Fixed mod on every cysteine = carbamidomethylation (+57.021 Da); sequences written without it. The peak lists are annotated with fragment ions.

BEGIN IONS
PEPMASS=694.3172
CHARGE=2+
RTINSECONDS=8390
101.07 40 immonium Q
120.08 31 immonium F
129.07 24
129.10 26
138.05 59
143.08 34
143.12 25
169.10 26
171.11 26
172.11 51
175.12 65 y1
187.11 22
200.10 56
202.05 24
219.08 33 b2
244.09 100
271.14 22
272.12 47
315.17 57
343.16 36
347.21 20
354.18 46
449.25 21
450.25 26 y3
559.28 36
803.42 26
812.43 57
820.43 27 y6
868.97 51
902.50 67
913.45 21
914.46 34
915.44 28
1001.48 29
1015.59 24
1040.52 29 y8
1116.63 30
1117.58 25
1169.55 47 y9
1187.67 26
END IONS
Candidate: AM[+15.9949]EGYEQLFQR
Confidence in the match: 99%
Modified residues: oxidation on M2; Calculated mass: 1386.6238 Da; Precursor error: -2.8 ppm; Intensity explained: 20%; Neutral mass: 1386.620 Da; Residues the ladder does not order: A1-M2, G4-Y5, E6-L8, F9-Q10

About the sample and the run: Conditions of this sample: organism: Synechococcus; treatment: uninfected. Digestion protease: trypsin. Instrument: Q Exactive; fragmentation: HCD.